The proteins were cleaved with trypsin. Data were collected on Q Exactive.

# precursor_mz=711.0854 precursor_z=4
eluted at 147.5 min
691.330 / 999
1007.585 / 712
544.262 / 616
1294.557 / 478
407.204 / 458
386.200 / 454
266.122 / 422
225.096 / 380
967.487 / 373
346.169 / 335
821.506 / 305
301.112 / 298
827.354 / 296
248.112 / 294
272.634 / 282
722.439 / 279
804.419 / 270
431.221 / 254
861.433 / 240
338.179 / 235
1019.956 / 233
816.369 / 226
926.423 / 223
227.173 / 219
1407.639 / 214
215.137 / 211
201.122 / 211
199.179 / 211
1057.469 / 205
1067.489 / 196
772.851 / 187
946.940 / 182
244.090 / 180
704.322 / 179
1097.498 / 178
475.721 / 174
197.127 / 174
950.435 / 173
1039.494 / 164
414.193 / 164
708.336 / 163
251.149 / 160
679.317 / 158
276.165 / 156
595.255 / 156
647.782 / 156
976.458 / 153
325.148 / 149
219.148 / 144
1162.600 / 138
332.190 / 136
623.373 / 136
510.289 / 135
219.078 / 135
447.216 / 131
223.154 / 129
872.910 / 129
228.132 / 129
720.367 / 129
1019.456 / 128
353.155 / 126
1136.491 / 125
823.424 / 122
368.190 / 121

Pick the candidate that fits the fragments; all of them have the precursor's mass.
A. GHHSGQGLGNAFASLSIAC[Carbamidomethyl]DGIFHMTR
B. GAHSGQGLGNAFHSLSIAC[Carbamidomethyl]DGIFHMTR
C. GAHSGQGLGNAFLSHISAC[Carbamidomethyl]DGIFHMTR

GAHSGQGLGNAFLSHISAC[Carbamidomethyl]DGIFHMTR, option C.

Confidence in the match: 99%
Peak labels: 201.122 int(LS), 223.154 int(HI-CO), 225.096 int(HS), 228.132 int(GLG), 248.112 b3-H2O, 251.149 int(HI), 266.122 b3, 272.634 y4++, 276.165 y2, 338.179 int(LSH), 346.169 y5++, 353.155 b4, 407.204 y3, 431.221 y7++, 475.721 b11++, 544.262 y4, 595.255 b7, 647.782 y11++, 691.330 y5, 704.322 y12++, 708.336 b8, 772.851 y13++, 804.419 y6, 816.369 y14++, 861.433 y7, 872.910 y15++, 950.435 b11, 976.458 y8, 1019.456 b21++, 1019.956 b21++ iso1, 1067.489 y19++, 1097.498 b12, 1136.491 y9, 1294.557 y11, 1407.639 y12